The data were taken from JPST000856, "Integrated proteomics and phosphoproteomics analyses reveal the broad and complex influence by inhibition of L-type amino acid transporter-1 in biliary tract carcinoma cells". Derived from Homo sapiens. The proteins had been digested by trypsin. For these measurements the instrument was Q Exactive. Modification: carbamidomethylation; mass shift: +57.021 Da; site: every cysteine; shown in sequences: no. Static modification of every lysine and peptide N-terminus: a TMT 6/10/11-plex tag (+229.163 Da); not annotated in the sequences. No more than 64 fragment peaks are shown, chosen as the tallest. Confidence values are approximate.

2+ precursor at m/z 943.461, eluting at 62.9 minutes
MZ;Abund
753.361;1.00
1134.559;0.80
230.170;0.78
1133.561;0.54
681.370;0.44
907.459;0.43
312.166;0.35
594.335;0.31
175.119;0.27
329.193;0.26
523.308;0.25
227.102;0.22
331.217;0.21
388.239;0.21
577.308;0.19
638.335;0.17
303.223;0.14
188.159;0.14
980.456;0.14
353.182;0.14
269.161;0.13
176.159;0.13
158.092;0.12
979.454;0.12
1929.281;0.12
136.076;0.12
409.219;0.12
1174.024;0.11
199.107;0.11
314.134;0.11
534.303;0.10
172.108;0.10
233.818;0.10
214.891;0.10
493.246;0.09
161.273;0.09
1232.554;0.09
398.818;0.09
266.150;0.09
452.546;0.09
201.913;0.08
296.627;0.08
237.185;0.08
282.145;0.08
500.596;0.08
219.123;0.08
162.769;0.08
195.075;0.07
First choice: TGYSDPEPESPPAPGR
Estimated probability: 99%
Modified residues: only the fixed ones; Share of listed intensity explained: 70%; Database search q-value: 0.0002; Taxon: Homo sapiens; Order not shown by the fragments: Y3-S4, P6-E7, P8-E9, P11-A13, P14-G15
Fragment annotation: y1 +R 175.12 | y3 +PG 329.19 | y6 +PPA 594.34 | y7 +S 681.37 | y9 +PE 907.46 | y11 +PE 1133.56 | b1 +T 331.22 | b2 +G 388.24 | b4 +YS 638.34 | b5 +D 753.36 | b7 +PE 979.45 | y1-17 158.09 | y3-17 312.17 | y6-17 577.31 | a1 303.22 | a3 523.31 | int. PE-28 199.11 | int. PE 227.10 | int. PPA 266.15 | int. SPP 282.15 | int. PES 314.13 | int. SPPA 353.18 | immonium Y 136.08 | whole tag 230.17 | b7 isotope 980.46